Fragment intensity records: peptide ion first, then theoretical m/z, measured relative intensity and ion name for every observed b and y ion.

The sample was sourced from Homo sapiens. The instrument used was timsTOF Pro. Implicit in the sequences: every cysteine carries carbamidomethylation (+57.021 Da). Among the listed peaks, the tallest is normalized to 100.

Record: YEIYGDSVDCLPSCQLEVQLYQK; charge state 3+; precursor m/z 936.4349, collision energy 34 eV
```
> 406.20=99 <b3>
> 438.23=54 <y3>
> 551.32=40 <y4>
> 569.26=42 <b4>
> 679.38=42 <y5>
> 746.88=100 <y12^2>
> 778.45=6 <y6>
> 803.42=68 <y13^2>
> 907.49=16 <y7>
> 927.41=15 <b8>
> 1020.57=56 <y8>
> 1202.47=21 <b10>
> 1315.55=40 <b11>
```

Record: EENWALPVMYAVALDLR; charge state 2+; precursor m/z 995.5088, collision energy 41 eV
```
> 516.31=100 <y4>
> 587.35=99 <y5>
> 630.25=94 <b5>
> 686.42=81 <y6>
> 743.34=94 <b6>
> 939.46=66 <b8>
> 1247.68=93 <y11>
```

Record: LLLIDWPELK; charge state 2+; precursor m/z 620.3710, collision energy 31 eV
```
> 227.18=59 <b2>
> 260.20=52 <y2>
> 340.26=33 <b3>
> 389.24=41 <y3>
> 453.34=26 <b4>
> 486.29=78 <y4>
> 672.37=48 <y5>
> 787.40=6 <y6>
> 900.48=36 <y7>
> 980.55=5 <b8>
> 1013.57=100 <y8>
> 1126.65=19 <y9>
```

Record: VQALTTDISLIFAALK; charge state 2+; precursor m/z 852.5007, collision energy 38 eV
```
> 228.13=100 <b2>
> 260.20=20 <y2>
> 299.17=83 <b3>
> 331.23=35 <y3>
> 402.27=44 <y4>
> 412.26=51 <b4>
> 513.30=76 <b5>
> 549.34=74 <y5>
> 614.35=24 <b6>
> 662.42=32 <y6>
> 729.38=38 <b7>
> 775.51=23 <y7>
> 842.46=11 <b8>
> 862.54=29 <y8>
> 929.49=26 <b9>
> 975.62=12 <y9>
> 1042.58=16 <b10>
> 1090.65=14 <y10>
> 1155.66=28 <b11>
> 1191.70=26 <y11>
> 1292.75=19 <y12>
> 1302.73=9 <b12>
> 1405.83=14 <y13>
> 1476.87=19 <y14>
```

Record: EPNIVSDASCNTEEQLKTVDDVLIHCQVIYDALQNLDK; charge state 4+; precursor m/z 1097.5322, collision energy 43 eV
```
> 640.33=100 <b6>
> 916.47=31 <y8>
> 1236.63=62 <y21^2>
> 1279.60=80 <b23^2>
```

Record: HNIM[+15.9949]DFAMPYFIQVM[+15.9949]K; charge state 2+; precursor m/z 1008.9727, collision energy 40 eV
```
> 252.11=28 <b2>
> 393.22=39 <y3>
> 521.28=34 <y4>
> 634.36=100 <y5>
> 781.43=12 <y6>
> 976.40=19 <b8>
> 1041.54=26 <y8>
> 1172.58=70 <y9>
```

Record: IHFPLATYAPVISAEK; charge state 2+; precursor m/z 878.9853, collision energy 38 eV
```
> 251.15=25 <b2>
> 398.22=100 <b3>
> 434.22=23 <y4>
> 547.31=20 <y5>
> 608.36=19 <b5>
> 679.39=23 <b6>
> 743.43=9 <y7>
> 814.47=31 <y8>
> 977.53=18 <y9>
> 1014.54=7 <b9>
> 1078.58=5 <y10>
> 1262.70=13 <y12>
> 1323.75=12 <b12>
> 1359.75=15 <y13>
> 1506.82=11 <y14>
```

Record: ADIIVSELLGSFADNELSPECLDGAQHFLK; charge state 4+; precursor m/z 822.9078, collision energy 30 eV
```
> 300.16=48 <b3>
> 413.24=100 <b4>
> 458.24=100 <y8^2>
> 512.31=69 <b5>
> 599.34=46 <b6>
> 707.84=51 <y12^2>
> 728.38=52 <b7>
> 751.36=72 <y13^2>
> 807.90=61 <y14^2>
> 841.47=56 <b8>
> 872.42=74 <y15^2>
> 929.44=56 <y16^2>
> 954.55=46 <b9>
> 986.96=66 <y17^2>
> 1022.48=27 <y18^2>
> 1096.01=22 <y19^2>
> 1098.60=15 <b11>
> 1139.53=77 <y20^2>
> 1168.04=100 <y21^2>
```

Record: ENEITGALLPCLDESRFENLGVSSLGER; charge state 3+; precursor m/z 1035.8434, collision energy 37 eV
```
> 244.09=62 <b2>
> 373.14=66 <b3>
> 486.22=53 <b4>
> 587.27=19 <b5>
> 715.33=41 <b7>
> 732.38=21 <y13^2>
> 747.40=57 <y7>
> 775.90=42 <y14^2>
> 804.42=76 <y8>
> 828.41=17 <b8>
> 840.42=48 <y15^2>
> 899.94=40 <b16^2>
> 941.49=44 <b9>
> 954.48=86 <y17^2>
> 973.47=100 <b17^2>
> 1031.55=87 <y10>
> 1034.49=68 <y18^2>
> 1083.02=70 <y19^2>
> 1139.56=57 <y20^2>
> 1196.10=18 <y21^2>
> 1229.60=61 <b22^2>
> 1260.13=49 <y23^2>
> 1310.66=31 <y24^2>
> 1311.66=36 <b12>
```

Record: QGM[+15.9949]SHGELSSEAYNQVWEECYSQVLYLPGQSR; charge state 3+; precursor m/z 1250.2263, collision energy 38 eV
```
> 544.28=100 <y5>
> 657.37=43 <y6>
> 820.43=59 <y7>
> 933.52=9 <y8>
> 1247.67=5 <y11>
> 1465.12=39 <b25^2>
```

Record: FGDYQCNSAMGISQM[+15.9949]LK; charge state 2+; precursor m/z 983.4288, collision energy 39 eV
```
> 320.12=86 <b3>
> 407.23=54 <y3>
> 483.19=75 <b4>
> 535.29=6 <y4>
> 611.25=100 <b5>
> 622.32=66 <y5>
> 735.41=44 <y6>
> 771.28=24 <b6>
> 792.43=26 <y7>
> 923.47=23 <y8>
> 994.51=28 <y9>
> 1043.39=28 <b9>
> 1081.54=39 <y10>
> 1174.43=6 <b10>
> 1195.58=44 <y11>
> 1231.45=28 <b11>
> 1344.53=19 <b12>
> 1355.61=23 <y12>
```

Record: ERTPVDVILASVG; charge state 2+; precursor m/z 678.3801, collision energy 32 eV
```
> 387.20=51 <b3>
> 698.35=100 <b6>
> 797.42=70 <b7>
> 910.50=58 <b8>
> 1181.65=28 <b11>
```